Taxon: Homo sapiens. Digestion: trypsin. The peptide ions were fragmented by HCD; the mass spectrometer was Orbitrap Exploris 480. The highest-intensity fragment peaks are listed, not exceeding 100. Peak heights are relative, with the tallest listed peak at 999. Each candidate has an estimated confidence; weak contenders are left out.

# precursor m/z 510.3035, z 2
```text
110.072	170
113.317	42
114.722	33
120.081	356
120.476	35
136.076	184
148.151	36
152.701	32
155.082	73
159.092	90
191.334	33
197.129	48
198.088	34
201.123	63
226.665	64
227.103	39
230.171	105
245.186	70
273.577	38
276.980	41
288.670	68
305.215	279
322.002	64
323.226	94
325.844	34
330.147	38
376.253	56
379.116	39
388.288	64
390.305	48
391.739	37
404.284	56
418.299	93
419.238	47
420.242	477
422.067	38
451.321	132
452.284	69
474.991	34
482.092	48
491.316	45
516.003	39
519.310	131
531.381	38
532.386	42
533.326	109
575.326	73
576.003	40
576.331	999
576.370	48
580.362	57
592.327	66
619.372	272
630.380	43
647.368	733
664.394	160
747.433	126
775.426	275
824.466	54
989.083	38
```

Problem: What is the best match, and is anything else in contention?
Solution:
1. [+304.2071]-DVGAQIL, 85%

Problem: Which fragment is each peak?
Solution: 245.19 is y2, 305.22 is cleaved tag, 420.24 is b1, 491.32 is a2, 519.31 is b2, 576.33 is b3, 619.37 is a4, 647.37 is b4, 747.43 is a5, 775.43 is b5